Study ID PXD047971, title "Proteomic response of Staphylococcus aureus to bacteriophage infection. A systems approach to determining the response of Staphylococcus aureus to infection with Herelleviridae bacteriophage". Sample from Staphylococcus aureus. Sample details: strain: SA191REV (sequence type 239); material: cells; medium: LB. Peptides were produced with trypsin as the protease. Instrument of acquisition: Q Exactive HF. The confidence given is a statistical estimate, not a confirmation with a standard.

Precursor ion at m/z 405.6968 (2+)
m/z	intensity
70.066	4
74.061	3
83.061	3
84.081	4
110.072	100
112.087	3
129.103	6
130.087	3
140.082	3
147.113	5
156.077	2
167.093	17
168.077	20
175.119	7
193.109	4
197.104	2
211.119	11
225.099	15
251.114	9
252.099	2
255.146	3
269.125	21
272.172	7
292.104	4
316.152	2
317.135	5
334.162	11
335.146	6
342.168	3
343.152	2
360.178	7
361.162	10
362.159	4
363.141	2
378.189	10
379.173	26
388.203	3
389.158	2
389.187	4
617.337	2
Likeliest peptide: not identified